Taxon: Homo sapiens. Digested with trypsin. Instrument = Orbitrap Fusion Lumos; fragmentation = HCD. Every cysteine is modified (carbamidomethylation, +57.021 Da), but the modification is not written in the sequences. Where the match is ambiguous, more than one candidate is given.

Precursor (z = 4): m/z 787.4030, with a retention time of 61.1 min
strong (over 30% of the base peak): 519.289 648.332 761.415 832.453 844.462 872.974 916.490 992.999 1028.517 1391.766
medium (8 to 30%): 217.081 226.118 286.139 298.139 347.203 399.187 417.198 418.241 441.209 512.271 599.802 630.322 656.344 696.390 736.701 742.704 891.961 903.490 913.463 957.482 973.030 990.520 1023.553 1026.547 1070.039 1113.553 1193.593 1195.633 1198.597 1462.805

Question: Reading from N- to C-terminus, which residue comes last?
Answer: R (arginine).

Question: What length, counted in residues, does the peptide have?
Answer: Number of residues: 30.

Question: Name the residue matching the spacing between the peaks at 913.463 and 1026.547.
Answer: The spacing comes out at 113.084. That corresponds to leucine or isoleucine (L/I), residue mass 113.084.

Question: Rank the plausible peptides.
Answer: GLDIKQEELGDLVDKEMAATSAAIETATAR (almost certain, 99%)

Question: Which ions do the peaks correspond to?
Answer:
b_3: 286.139
y_3: 347.203
y_4: 418.241
y_5: 519.289
b_11^2+: 599.802
y_6-H2O: 630.322
y_6: 648.332
b_12^2+: 656.344
y_7: 761.415
y_8: 832.453
b_16^2+: 891.961
y_9: 903.490
b_8: 913.463
b_17^2+: 957.482
y_10: 990.520
b_18^2+: 992.999
b_9: 1026.547
b_19^2+: 1028.517
b_20-H2O^2+: 1070.039
b_21-H2O^2+: 1113.553
b_23^2+: 1193.593
b_11: 1198.597

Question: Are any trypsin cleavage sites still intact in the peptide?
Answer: Uncut after K5 and K15; total 2.

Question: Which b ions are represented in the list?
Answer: b3, b8, b9, b11, b12, b16, b17, b18, b19 and b23.